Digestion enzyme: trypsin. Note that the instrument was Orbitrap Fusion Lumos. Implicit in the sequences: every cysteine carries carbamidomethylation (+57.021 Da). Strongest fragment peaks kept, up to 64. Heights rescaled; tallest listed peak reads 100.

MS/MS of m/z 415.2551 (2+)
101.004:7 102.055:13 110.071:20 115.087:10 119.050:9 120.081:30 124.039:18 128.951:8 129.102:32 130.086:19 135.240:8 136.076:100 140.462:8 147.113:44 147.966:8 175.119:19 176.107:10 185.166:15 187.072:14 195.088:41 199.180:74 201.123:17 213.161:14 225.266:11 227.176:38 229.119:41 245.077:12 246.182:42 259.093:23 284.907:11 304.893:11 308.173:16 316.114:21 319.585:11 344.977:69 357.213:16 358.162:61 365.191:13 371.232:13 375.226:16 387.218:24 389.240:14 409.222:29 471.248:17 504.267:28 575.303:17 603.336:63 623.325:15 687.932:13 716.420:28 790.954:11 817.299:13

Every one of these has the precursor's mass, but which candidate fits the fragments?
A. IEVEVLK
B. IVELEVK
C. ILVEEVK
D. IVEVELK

The answer is ILVEEVK, option C.

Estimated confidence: 0.99
Fragment annotation: 102.055 [imm. E], 129.102 [y1-H2O], 130.086 [y1-NH3], 147.113 [y1], 199.180 [a2], 227.176 [b2], 246.182 [y2], 357.213 [y3-H2O], 358.162 [internal VEE], 375.226 [y3], 471.248 [internal LVEE], 504.267 [y4], 603.336 [y5], 716.420 [y6]